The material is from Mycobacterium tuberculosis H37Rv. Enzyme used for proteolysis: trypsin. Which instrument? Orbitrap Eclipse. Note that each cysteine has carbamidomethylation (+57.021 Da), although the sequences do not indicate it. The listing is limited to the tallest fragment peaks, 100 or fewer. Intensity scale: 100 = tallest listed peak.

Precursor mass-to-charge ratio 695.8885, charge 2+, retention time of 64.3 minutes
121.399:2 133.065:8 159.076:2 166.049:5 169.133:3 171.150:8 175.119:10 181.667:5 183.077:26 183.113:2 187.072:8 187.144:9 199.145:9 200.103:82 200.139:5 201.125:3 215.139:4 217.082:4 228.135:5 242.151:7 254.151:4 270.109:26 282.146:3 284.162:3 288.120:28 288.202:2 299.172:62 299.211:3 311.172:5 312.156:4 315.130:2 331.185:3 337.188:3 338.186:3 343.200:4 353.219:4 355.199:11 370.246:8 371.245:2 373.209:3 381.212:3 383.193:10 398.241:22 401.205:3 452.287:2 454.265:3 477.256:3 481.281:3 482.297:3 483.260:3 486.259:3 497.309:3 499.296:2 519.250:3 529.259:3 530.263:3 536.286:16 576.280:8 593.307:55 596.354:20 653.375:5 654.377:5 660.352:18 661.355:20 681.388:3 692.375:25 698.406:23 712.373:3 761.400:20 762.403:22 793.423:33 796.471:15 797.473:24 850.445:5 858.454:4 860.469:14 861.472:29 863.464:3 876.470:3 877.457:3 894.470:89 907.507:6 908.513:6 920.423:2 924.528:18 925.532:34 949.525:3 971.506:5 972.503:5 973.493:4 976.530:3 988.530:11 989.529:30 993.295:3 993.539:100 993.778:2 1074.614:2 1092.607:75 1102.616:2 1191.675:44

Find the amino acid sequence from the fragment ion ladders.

For precursor m/z 695.8885 and charge 2+: neutral mass 1389.762 Da.

y ladder, read from the C-terminal end, beginning with water plus a proton (19.018):
y1 175.119: +156.101 = R
y? 536.286: +361.167 = an unread stretch
y? 593.307: +57.021 = G
y? 692.375: +99.068 = V
y? 793.423: +101.048 = T
y? 894.470: +101.047 = T
y? 993.539: +99.069 = V
y? 1092.607: +99.068 = V
y? 1191.675: +99.068 = V
Spacing between the final y ion and MH+: 199.09 = possibly A + Q (order not shown)

For the b series, read from the N-terminus and start from a proton (1.007):
b2 200.103: +199.096 = possibly A + Q (order not shown)
b3 299.172: +99.069 = V
b4 398.241: +99.069 = V
b5 497.309: +99.068 = V

Sequence with mass gaps: [199.096 Da]VVVTTVG[361.167 Da]R.

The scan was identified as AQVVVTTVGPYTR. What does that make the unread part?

Gap 199.096 -> AQ (199.096)
Gap 361.167 -> PYT (361.164)
Calculated mass 1389.762 Da; observed 1389.762 Da.

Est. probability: 99%
What each peak is: 175.119 -> y1, 536.286 -> y4, 593.307 -> y5, 692.375 -> y6, 793.423 -> y7, 894.470 -> y8, 993.539 -> y9, 1092.607 -> y10, 1191.675 -> y11, 200.103 -> b2, 299.172 -> b3, 398.241 -> b4, 497.309 -> b5, 576.280 -> y5-NH3, 183.077 -> b2-NH3, 282.146 -> b3-NH3, 381.212 -> b4-NH3, 681.388 -> b7-H2O, 370.246 -> a4, 171.150 -> internal VV-CO, 183.113 -> internal VT-H2O, 199.145 -> internal VV, 200.139 -> internal QV-CO, 201.125 -> internal VT, 228.135 -> internal QV, 254.151 -> internal VGP, 355.199 -> internal TVGP
Further peaks fit a co-eluting peptide: ADTIQVTPQM[Oxidation]LR [z=2] - 187.072 -> b2, 288.120 -> b3, 288.202 -> y2, 401.205 -> b4, 529.259 -> b5, 660.352 -> y5, 761.400 -> y6, 860.469 -> y7, 988.530 -> y8